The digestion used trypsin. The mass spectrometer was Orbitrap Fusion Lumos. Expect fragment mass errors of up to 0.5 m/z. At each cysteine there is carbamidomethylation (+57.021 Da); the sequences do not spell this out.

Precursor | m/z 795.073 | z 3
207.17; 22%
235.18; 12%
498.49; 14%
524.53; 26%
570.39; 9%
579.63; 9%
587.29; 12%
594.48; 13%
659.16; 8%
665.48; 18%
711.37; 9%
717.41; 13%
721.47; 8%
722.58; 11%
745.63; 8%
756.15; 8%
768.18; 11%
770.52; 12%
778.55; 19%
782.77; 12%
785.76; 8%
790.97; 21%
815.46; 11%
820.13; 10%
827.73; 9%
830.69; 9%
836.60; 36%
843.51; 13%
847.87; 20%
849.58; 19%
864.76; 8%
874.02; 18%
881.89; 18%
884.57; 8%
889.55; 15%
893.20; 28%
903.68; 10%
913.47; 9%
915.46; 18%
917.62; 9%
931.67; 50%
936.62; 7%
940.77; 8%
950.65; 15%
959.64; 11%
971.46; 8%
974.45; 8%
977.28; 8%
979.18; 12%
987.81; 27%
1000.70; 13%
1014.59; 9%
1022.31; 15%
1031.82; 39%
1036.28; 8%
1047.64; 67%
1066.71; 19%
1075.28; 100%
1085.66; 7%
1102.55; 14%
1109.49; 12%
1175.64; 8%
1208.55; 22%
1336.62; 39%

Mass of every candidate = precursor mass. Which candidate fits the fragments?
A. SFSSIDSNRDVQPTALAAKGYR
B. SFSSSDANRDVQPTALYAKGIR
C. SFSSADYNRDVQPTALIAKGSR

The answer is A, SFSSIDSNRDVQPTALAAKGYR. Matched b and y ions per candidate: 20 for A, 7 for B and 7 for C.

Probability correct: 0.99
Peak identities: y5 594.48, y6 665.48, y7 778.55, y8 849.58, y9 950.65, y10 1047.64, y10++ 524.53, y11 1175.64, y15++ 830.69, y16++ 874.02, y17++ 931.67, y19++ 1031.82, y20++ 1075.28, b2 235.18, b10 1109.49, b11 1208.55, b12 1336.62, b14++ 768.18, y18-H2O++ 979.18, b20-H2O++ 1014.59, a2 207.17, b13++ or y20+++ 717.41